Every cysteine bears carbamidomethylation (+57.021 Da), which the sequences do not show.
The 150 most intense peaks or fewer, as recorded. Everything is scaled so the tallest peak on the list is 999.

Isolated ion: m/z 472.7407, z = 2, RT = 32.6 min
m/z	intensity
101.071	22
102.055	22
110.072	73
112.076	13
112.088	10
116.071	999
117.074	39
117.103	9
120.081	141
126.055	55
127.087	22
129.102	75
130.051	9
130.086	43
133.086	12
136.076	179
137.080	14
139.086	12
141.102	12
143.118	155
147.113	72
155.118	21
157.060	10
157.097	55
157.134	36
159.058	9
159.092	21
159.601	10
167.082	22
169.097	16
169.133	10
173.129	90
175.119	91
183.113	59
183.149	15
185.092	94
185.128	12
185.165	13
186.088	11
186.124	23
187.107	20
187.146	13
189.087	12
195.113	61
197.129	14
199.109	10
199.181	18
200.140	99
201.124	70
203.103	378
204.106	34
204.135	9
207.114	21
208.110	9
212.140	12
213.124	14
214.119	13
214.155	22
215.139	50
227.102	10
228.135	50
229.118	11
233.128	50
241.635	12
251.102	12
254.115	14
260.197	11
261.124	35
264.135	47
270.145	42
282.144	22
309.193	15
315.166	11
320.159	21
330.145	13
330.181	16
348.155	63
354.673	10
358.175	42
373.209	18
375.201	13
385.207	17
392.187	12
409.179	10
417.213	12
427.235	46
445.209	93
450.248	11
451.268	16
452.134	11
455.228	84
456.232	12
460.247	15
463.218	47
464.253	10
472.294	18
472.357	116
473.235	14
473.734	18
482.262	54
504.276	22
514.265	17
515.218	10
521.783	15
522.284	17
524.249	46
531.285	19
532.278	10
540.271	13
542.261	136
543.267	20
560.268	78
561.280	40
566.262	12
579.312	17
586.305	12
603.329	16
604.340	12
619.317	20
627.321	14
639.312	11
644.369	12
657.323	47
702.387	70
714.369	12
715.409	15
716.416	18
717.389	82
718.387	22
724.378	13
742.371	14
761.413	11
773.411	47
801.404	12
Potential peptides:
  LSSPPPYSP - 99%
PTMs: none | Precursor error: +1.9 ppm | Explained intensity: 53% | Bond coverage: 7 of 8 | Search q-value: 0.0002 | Species: Mus musculus | Residues the ladder does not order: L1-S2
Peak identities:
- y1, 116.071
- y1 M+1, 117.074
- Y immonium, 136.076
- Y immonium M+1, 137.080
- a2, 173.129
- b2-H2O, 183.113
- y2-H2O, 185.092
- int(PP), 195.113
- b2, 201.124
- y2, 203.103
- y2 M+1, 204.106
- int(PY-CO), 233.128
- int(YS), 251.102
- int(PY), 261.124
- int(SPP-H2O), 264.135
- b3-H2O, 270.145
- int(SPP), 282.144
- y3-H2O, 348.155
- int(PPY), 358.175
- b4, 385.207
- y4-H2O, 445.209
- int(PPPY), 455.228
- int(PPPY) M+1, 456.232
- y4, 463.218
- b5-H2O, 464.253
- b5, 482.262
- y5-H2O, 542.261
- y5-H2O M+1, 543.267
- y5, 560.268
- b6, 579.312
- y6-H2O, 639.312
- y6, 657.323
- b7, 742.371

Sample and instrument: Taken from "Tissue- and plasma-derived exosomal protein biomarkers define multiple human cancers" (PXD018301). Organisms in this study: Homo sapiens and Mus musculus. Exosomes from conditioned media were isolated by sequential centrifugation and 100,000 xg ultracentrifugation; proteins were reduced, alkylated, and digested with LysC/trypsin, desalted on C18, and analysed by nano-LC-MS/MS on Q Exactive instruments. Sample conditions: strain: AsPC-1 (pancreatic cancer cell line); material: exosomes from cell culture supernatant; extract: sequential ultracentrifugation, tryptic digest. Protease used: trypsin. The method of fragmentation was HCD.